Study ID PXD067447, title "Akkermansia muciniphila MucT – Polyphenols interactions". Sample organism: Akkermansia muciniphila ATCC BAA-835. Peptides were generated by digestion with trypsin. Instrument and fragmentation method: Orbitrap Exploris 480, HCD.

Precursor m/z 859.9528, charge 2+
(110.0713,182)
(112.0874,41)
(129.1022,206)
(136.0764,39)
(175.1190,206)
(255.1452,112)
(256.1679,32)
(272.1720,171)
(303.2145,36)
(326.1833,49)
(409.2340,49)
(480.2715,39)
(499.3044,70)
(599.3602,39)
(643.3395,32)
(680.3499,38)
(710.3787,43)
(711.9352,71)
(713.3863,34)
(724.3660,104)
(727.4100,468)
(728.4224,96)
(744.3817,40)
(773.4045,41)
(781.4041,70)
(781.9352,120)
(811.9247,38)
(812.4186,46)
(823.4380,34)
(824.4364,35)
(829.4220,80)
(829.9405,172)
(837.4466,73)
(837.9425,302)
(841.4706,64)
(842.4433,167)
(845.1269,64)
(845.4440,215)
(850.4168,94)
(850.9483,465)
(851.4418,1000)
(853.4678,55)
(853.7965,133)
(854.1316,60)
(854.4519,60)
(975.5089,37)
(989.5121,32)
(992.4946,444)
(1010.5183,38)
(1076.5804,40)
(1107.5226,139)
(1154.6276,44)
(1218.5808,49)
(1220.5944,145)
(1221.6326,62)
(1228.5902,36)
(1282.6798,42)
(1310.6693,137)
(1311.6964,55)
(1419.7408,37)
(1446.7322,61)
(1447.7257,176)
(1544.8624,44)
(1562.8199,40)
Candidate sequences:
* GVVSRIDFTTYAHPR 99%
PTMs: none; Chemical formula: C77H119N23O22; Calculated mass: 1717.8900 Da; Backbone bonds with an ion: 11 of 14; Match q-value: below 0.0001; Protein match: 2-alkenal reductase (Amuc_0669, B2UPX1); Position in protein: 173-187; Organism: Akkermansia muciniphila; Neutral mass: 1717.891 Da; Residues whose order the peaks leave open: G1-V2, S4-R5, F8-T9
Peak identities: precursor-NH3²⁺ (851.4418), b7 (727.4100), precursor-H2O²⁺ (850.9483), y8 (992.4946), a2 (129.1022), y1 (175.1190), immonium H (110.0713), b13 (1447.7257), y2 (272.1720), y10 (1220.5944), y9 (1107.5226), b12 (1310.6693), y2-NH3 (255.1452), b13²⁺ (724.3660), b5 (499.3044), b11-H2O (1221.6326), y12-NH3 (1446.7322), y3 (409.2340), b7-NH3 (710.3787), a12 (1282.6798), immonium R-NH3 (112.0874), y13-NH3²⁺ (773.4045), b10 (1076.5804), y13 (1562.8199), y6 (744.3817), y4 (480.2715), immonium Y (136.0764), y11-NH3²⁺ (680.3499), b9 (975.5089), a13 (1419.7408), b3 (256.1679), y5 (643.3395)